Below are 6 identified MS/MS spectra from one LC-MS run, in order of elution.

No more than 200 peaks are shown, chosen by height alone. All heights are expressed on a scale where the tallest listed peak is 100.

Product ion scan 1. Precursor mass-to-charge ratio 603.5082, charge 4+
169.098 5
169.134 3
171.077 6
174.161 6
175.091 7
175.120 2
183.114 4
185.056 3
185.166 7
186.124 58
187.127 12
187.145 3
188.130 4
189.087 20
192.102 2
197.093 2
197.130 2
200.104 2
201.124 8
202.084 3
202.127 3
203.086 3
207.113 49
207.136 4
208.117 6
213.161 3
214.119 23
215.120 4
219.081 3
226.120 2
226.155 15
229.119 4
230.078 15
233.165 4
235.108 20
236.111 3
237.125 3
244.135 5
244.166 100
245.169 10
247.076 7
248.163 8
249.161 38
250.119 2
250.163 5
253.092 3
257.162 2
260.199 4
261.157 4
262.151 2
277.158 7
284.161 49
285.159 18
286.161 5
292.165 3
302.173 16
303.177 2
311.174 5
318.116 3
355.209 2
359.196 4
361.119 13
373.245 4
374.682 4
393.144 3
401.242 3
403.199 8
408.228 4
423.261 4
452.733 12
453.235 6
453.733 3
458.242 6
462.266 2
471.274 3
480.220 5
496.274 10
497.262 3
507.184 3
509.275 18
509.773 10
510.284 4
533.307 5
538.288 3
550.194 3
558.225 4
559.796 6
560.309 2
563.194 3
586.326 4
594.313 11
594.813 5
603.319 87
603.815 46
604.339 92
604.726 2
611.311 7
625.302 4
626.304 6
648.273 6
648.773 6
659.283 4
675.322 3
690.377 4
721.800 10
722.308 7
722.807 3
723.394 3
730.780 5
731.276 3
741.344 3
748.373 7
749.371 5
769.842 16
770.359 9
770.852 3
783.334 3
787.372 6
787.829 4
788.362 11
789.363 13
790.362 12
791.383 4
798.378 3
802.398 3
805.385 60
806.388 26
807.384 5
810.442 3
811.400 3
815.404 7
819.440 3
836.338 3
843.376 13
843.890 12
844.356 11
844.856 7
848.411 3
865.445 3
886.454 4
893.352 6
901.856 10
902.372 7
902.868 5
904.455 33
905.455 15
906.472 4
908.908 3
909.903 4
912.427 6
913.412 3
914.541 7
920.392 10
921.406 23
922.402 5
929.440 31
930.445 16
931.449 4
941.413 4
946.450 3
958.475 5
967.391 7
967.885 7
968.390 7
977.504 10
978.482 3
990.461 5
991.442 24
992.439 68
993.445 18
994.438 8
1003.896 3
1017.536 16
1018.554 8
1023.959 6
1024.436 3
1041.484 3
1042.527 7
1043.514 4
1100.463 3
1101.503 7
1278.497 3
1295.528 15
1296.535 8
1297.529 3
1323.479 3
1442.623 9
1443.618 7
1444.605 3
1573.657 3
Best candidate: YAMDNMFGDENREDHINDPK (probable, 90%)
Interpreted peaks:
y2: 244.166
a2: 207.113
b2: 235.108
y13 2+: 769.842
y2-H2O: 226.155
y14 2+: 843.376
y2 iso1: 245.169
a2 iso1: 208.117
y5: 586.326
y3: 359.196
y4 2+: 237.125
y15 2+: 908.908
y12 2+: 741.344
b2 iso1: 236.111
y6: 723.394
y11-NH3 2+: 675.322

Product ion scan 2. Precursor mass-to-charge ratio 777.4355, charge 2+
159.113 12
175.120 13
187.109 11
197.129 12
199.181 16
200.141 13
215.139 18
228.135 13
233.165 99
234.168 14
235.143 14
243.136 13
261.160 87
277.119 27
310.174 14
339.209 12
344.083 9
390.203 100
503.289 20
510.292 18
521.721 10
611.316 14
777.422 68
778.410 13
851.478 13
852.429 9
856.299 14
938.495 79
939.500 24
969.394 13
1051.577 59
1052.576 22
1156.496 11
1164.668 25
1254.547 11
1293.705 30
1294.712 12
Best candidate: LFEIISNNLSIYK (confident, 99%)
Interpreted peaks:
b3: 390.203
a2: 233.165
b2: 261.160
y8: 938.495
y9: 1051.577
y11: 1293.705
int(FE): 277.119
y10: 1164.668
y8 iso1: 939.500
y9 iso1: 1052.576
b4: 503.289
y4: 510.292
int(EI-CO): 215.139
y2: 310.174
a2 iso1: 234.168
int(EI): 243.136
int(NL-CO): 200.141
int(NL): 228.135
y11 iso1: 1294.712

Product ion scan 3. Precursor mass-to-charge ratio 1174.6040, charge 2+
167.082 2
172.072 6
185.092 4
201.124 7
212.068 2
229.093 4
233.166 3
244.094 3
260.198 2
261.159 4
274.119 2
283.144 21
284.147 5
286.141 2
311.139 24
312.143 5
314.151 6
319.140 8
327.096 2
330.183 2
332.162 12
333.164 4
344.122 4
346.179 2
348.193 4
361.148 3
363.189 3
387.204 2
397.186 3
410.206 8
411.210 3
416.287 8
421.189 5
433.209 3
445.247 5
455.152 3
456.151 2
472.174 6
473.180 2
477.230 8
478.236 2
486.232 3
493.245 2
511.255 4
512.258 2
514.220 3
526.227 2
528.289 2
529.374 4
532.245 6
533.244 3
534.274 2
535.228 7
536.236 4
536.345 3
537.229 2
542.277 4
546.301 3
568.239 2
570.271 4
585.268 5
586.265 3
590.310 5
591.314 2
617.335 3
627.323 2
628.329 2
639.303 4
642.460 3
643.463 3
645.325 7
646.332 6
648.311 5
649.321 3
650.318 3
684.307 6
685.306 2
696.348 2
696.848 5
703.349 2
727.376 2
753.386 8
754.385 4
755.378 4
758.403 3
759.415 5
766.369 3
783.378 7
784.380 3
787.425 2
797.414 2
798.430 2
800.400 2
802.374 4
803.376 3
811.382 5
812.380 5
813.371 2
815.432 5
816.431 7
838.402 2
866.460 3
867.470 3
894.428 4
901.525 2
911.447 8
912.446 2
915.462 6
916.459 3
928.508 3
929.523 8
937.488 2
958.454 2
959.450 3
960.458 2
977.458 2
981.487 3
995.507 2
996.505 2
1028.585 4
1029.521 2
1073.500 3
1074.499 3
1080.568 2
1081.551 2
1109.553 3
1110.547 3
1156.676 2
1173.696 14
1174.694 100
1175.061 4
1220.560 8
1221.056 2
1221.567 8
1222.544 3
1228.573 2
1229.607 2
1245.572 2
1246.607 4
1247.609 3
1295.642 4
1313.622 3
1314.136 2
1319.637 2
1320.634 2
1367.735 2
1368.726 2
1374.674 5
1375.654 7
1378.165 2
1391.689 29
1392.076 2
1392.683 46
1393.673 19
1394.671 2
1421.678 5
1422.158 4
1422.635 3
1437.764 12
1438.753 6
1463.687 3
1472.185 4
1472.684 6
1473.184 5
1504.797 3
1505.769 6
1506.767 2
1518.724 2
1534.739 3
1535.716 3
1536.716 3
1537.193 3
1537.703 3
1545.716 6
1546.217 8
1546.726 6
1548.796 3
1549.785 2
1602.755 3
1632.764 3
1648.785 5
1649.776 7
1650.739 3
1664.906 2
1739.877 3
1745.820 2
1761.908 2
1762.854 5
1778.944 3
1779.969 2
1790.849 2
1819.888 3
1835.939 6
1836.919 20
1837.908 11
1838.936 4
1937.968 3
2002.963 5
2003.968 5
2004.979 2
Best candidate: GIDFHNVQPLFVSGADDYLIK (probable, 90%)
Interpreted peaks:
y13: 1437.764
b8: 911.447
b7: 783.378
b6: 684.307
b5: 570.271
y14-NH3: 1548.796
y9: 981.487
b4: 433.209
b7 iso1: 784.380
y4: 536.345
y16: 1778.944
b8 iso1: 912.446
b3: 286.141
y2: 260.198
y15: 1664.906
b6 iso1: 685.306
y10: 1080.568
y16-NH3: 1761.908
Probably co-isolated: NNDQLLNNTVFNFYLNC[+57.0215]NK, 2+, precursor 1173.06. Ions: b2 229.093, b3 344.122, y3 421.189, y4 535.228, b5 585.268, y5 648.311, y6 811.382, b13 1534.739

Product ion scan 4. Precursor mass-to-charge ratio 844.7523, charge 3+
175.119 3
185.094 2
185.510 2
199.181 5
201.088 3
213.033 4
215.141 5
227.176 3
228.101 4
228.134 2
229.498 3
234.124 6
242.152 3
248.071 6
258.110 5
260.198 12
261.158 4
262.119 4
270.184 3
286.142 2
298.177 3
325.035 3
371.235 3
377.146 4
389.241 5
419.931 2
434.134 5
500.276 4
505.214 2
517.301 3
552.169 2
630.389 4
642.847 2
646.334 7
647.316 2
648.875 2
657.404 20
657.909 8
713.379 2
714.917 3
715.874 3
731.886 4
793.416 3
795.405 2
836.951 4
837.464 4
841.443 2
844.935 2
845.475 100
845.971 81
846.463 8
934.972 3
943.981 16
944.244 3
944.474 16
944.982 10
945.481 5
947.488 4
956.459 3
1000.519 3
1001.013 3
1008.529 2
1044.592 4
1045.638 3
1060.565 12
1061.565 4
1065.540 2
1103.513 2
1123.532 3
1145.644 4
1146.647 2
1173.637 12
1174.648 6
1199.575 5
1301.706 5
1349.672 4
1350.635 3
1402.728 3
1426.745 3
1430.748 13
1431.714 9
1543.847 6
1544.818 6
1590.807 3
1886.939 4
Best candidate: SC[+57.0215]ADVIPSIYNIDKDQFMFLR (confident, 99%)
Interpreted peaks:
y15 2+: 943.981
b2: 248.071
b4: 434.134
y9: 1199.575
y15: 1886.939
y15-H2O 2+: 934.972
y16 2+ iso1: 1001.013
y16 2+: 1000.519
y7: 956.459
y1: 175.119
y12 2+: 795.405
y6: 841.443
y5: 713.379
Probably co-isolated: NFDLRPGFIIQELK, 2+, precursor 845.47. Ions: y2 260.198, b2 262.119, b3 377.146, y3 389.241, y4 517.301, b5 646.334, b9 1060.565, b10 1173.637, b11 1301.706, b12 1430.748

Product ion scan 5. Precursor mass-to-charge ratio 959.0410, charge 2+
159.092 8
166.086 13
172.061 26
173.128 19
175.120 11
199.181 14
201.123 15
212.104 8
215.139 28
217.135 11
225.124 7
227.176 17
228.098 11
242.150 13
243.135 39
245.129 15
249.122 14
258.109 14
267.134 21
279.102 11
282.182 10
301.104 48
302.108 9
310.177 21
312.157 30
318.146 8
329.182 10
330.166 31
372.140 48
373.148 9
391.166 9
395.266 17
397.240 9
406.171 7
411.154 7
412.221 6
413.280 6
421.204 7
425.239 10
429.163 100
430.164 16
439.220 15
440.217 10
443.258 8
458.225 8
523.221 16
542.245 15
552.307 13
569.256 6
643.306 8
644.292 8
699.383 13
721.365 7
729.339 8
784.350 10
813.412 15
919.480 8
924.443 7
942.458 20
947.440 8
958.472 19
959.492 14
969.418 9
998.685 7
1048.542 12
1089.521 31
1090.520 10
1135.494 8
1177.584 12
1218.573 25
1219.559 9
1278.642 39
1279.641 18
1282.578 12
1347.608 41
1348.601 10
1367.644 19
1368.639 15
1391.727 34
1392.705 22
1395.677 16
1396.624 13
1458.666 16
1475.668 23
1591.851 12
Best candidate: LIVSIITEEENQLFLR (probable, 90%)
Interpreted peaks:
y10: 1278.642
y11: 1391.727
y10 iso1: 1279.641
b2: 227.176
b4-H2O: 395.266
a2: 199.181
y8: 1048.542
y13: 1591.851
y9: 1177.584
y1: 175.120
b4: 413.280
Probably co-isolated: LESLQEEFENFLEYK, 2+, precursor 959.46. Ions: b2 243.135, y2 310.177, b3 330.166, y3 439.220, y4 552.307, y7 942.458, y9 1218.573, b10 1219.559

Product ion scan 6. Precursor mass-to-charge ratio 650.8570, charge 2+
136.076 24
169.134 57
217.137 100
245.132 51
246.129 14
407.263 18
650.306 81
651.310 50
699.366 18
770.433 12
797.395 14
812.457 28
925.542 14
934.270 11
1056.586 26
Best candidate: IMMILYEFIK (confident, 99%)
Interpreted peaks:
a2: 217.137
b2: 245.132
y6: 812.457
y8: 1056.586
immonium Y: 136.076
y3: 407.263
y5: 699.366
y7: 925.542

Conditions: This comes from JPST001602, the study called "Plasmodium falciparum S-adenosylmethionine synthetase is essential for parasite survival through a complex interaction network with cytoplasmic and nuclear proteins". The sample: organism: Plasmodium falciparum; strain: NF54; extract: streptavidin pull-down of biotinylated proteins; method: nanoLC-MS/MS Orbitrap Exploris 480 DDA positive mode. Proteins were digested with trypsin. Fragmentation type: HCD.